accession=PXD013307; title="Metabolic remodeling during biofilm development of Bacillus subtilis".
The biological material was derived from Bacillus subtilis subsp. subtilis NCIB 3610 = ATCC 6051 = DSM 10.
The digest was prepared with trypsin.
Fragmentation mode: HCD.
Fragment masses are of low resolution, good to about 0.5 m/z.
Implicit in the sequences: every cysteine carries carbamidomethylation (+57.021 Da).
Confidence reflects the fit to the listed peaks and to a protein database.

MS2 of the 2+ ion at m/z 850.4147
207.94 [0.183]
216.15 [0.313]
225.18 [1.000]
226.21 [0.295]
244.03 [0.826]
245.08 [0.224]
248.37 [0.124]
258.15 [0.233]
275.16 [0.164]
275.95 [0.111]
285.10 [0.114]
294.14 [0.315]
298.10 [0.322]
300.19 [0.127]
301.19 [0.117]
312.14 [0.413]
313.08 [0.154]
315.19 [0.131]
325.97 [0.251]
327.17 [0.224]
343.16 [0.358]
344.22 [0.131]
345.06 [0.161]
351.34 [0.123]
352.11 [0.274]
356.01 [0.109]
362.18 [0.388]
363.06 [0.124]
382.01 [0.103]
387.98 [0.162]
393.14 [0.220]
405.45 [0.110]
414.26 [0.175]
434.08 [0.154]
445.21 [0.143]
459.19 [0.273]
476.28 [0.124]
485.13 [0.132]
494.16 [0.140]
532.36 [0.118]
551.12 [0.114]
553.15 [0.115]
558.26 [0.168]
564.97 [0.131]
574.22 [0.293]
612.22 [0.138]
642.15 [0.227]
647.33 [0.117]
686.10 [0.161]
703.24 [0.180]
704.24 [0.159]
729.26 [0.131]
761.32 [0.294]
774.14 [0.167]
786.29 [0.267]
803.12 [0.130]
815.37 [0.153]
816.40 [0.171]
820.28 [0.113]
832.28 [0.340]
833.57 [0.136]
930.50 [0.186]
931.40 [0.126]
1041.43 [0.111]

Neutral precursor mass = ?
1698.815 Da, where the mass equals 2 times (m/z − 1.00728).

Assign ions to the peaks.
y3 +NTK: 362.18
y5 +AV: 532.36
y7 +NG: 703.24
y8 +I: 816.40
y10 +GG: 930.50
b2 +SH: 225.18
b3 +S: 312.14
b6 +VCA: 642.15
b3-H2O: 294.14
b4-H2O: 393.14
b5-H2O: 553.15
y3 isotope: 363.06
y10 isotope: 931.40

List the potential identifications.
SHSVCAQGGINGAVNTK
Match confidence: 0.99
Other possibilities: n/a